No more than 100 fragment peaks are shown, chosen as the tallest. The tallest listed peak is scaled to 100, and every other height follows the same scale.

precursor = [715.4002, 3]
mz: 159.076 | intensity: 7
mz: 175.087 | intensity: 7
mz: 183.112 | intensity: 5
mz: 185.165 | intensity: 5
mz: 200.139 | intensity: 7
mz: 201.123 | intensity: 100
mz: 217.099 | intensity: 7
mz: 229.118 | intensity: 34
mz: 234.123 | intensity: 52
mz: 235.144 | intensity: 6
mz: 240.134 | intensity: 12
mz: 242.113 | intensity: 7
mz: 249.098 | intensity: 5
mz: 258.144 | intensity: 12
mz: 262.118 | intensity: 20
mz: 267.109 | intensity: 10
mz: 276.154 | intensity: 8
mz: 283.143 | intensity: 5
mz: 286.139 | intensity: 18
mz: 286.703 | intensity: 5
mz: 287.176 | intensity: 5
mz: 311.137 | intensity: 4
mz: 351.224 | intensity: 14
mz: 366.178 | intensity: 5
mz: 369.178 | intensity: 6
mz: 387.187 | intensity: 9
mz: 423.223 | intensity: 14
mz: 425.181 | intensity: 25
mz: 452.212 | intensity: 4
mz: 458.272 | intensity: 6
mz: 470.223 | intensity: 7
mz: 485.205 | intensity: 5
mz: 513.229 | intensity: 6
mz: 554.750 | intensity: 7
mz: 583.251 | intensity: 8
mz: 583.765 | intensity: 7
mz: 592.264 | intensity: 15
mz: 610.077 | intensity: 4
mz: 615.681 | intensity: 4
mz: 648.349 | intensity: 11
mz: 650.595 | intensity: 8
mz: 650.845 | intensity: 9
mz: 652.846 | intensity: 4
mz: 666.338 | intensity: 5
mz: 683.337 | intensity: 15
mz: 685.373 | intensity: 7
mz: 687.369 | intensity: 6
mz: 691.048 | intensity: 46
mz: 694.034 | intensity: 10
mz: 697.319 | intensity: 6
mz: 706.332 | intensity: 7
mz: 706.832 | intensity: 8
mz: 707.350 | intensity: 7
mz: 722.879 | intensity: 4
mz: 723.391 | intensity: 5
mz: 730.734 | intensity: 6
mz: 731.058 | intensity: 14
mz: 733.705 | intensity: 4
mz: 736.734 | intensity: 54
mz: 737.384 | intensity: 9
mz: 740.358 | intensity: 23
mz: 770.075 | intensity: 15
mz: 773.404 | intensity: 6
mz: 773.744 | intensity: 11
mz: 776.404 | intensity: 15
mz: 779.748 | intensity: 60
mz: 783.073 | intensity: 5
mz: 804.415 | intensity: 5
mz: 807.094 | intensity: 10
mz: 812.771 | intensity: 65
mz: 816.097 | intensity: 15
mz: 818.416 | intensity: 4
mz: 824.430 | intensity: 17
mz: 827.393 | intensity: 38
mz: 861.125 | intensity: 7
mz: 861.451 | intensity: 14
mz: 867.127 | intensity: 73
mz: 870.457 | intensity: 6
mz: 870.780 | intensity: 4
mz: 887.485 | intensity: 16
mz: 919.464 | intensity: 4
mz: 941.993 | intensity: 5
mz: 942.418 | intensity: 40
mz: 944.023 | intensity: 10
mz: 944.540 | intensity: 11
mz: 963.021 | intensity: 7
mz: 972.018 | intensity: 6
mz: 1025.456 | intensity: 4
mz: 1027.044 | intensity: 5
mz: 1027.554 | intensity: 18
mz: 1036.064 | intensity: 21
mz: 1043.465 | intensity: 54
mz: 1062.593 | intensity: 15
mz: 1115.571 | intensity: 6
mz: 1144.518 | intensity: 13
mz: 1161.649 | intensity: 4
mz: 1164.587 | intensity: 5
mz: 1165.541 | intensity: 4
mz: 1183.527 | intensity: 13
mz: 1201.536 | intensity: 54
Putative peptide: ASVITQVFHVPLEERKYK (confidence 0.90)
Mods: none
Theoretical neutral mass: 2143.1790 Da
Backbone bonds with an ion: 6 of 17
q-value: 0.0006
Protein match: Vigilin (Hdlbp, Q8VDJ3)
Protein positions: 73-90
Neutral mass: 2143.179 Da
Peak assignments: 159.076 (b2), 240.134 (b3-H2O), 258.144 (b3), 723.391 (y11^2+), 887.485 (y14^2+), 944.023 (y15^2+), 1062.593 (y8), 1161.649 (y9)
Likely interfering peptide: DLGTTDSGPYFEK [z=2] - 229.118 (b2), 276.154 (y2), 286.139 (b3), 387.187 (b4), 423.223 (y3), 683.337 (y5), 740.358 (y6), 827.393 (y7), 942.418 (y8), 1043.465 (y9), 1144.518 (y10), 1201.536 (y11)

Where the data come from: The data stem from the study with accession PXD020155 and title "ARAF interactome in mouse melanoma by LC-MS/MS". Species sampled: Mus musculus. NP40 lysis; anti-ARAF immunoprecipitation with protein-A magnetic beads; on-bead trypsin/LysC digestion; C18 StageTip desalting; nanoLC on a 50 cm C18 column; Q Exactive HF-X, data-dependent top-20 HCD, label-free. The sample: strain: NRAS-mutated mouse melanoma cells; material: cultured melanoma cells; medium: HAM F-12 with 10% fetal bovine serum; extract: anti-ARAF immunoprecipitation, on-bead tryptic digest. The peptides come from proteins digested with trypsin. Setup: Q Exactive HF-X, HCD.